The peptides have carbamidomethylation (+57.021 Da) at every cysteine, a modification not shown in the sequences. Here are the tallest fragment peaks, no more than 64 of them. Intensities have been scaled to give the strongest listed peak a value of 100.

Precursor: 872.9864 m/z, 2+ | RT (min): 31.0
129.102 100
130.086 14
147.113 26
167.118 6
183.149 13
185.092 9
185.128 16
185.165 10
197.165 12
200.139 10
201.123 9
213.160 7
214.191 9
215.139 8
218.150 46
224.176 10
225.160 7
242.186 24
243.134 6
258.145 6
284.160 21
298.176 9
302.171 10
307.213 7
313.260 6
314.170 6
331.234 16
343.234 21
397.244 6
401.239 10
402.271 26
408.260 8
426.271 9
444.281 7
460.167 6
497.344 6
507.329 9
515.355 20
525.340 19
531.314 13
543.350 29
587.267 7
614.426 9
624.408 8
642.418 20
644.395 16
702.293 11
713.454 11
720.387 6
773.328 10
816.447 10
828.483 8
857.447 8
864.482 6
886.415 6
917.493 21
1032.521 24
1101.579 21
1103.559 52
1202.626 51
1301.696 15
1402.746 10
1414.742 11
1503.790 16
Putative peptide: KLTTVVADTGDIEAIAK
Match confidence: 0.99
Mods: none | Formula: C76H133N19O27 | Calculated mass: 1743.9618 Da | Matched intensity: 83% | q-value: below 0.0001 | Protein's organism: Aliivibrio salmonicida | Neutral mass: 1743.958 Da
Peaks accounted for:
y1-H2O 129.102
y11 1103.559
y12 1202.626
y2 218.150
b5 543.350
y4 402.271
y1 147.113
y10 1032.521
b2 242.186
int. TTV-H2O 284.160
y9 917.493
b3 343.234
b11 1101.579
b6 642.418
a5 515.355
b5-H2O 525.340
y15 1503.790
y6 644.395
y3 331.234
int. AI 185.128
y13 1301.696
y1-NH3 130.086
y5 531.314
b14 1414.742
b7 713.454
y2-H2O 200.139
y8 816.447
y14 1402.746
int. TTVV 401.239
int. TTV 302.171
b2-H2O 224.176
b4-H2O 426.271
y2-NH3 201.123
a2 214.191
a6 614.426
b8 828.483
b6-H2O 624.408
int. LT 215.139
b2-NH3 225.160
b4 444.281
p-NH3²⁺ 864.482
int. IE 243.134
int. IEA 314.170

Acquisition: Organism of origin: Aliivibrio salmonicida LFI1238. Sample conditions: strain: LFI1238; medium: minimal medium with 1% beta-chitin as sole carbon source; time: mid-exponential phase. The proteins underwent trypsin digestion. Precursors were fragmented using HCD; instrument: Q Exactive.